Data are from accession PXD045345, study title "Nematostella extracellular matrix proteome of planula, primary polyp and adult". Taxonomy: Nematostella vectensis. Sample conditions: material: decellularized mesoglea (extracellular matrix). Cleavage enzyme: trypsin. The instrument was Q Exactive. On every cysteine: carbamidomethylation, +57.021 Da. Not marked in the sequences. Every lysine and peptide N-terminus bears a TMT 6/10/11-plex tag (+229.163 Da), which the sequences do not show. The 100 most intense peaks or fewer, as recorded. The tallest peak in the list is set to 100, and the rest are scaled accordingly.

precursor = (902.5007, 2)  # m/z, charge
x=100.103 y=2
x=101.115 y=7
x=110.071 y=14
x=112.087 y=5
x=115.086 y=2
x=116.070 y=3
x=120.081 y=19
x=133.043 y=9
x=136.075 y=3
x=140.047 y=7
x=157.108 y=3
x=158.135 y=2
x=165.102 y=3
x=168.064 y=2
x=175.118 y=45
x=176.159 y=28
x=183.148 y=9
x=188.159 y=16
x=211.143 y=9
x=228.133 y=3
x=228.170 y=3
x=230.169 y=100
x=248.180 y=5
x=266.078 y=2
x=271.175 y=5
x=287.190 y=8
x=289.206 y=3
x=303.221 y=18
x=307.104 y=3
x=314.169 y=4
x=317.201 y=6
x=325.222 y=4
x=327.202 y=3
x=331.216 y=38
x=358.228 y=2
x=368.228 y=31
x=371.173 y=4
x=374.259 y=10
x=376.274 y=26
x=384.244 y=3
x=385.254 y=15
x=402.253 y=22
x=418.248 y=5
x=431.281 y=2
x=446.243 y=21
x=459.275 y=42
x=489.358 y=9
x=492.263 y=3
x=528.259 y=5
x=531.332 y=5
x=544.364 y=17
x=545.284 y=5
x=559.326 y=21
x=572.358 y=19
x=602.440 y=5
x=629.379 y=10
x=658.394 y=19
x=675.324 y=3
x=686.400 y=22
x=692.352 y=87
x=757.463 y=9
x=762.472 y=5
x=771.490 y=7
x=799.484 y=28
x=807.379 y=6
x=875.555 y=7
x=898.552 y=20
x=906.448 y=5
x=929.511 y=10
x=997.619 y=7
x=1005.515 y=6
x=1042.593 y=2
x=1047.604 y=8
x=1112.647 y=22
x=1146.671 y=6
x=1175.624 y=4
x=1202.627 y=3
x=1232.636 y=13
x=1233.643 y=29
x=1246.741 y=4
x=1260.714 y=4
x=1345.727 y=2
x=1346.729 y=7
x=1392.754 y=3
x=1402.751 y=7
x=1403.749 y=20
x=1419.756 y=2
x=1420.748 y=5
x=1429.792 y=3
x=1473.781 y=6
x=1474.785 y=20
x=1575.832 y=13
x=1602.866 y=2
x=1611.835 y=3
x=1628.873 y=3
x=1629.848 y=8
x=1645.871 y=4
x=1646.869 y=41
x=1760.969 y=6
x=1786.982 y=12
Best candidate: TAGIGGIVVDFCPLR
Probability correct: 99%
Elemental formula: C78[13C]4H135N20[15N]O22S
Monoisotopic mass: 1802.9916 Da
Backbone bonds with an ion: 13 of 14
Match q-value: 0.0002
Observed mass: 1802.987 Da
Stretches of unproven order: P13-L14
Ion assignments:
| m/z | ion |
|---|---|
| 175.118 | y1 |
| 385.254 | y3 |
| 545.284 | y4 |
| 692.352 | y5 |
| 807.379 | y6 |
| 906.448 | y7 |
| 1005.515 | y8 |
| 1175.624 | y10 |
| 1232.636 | y11 |
| 1345.727 | y12 |
| 1402.751 | y13 |
| 1473.781 | y14 |
| 331.216 | b1 |
| 402.253 | b2 |
| 459.275 | b3 |
| 572.358 | b4 |
| 629.379 | b5 |
| 686.400 | b6 |
| 799.484 | b7 |
| 898.552 | b8 |
| 997.619 | b9 |
| 1112.647 | b10 |
| 1419.756 | b12 |
| 157.108 | y1-18 |
| 271.175 | y2-17 |
| 368.228 | y3-17 |
| 528.259 | y4-17 |
| 675.324 | y5-17 |
| 384.244 | b2-18 |
| 303.221 | a1 |
| 374.259 | a2 |
| 431.281 | a3 |
| 544.364 | a4 |
| 771.490 | a7 |
| 183.148 | int(PL-28) |
| 211.143 | int(PL) |
| 228.133 | int(GIG) |
| 314.169 | int(VVD) |
| 327.202 | int(GGIV) |
| 371.173 | int(CPL) |
| 112.087 | imm. R-17 |
| 120.081 | imm. F |
| 133.043 | imm. C(cam) |
| 230.169 | whole tag |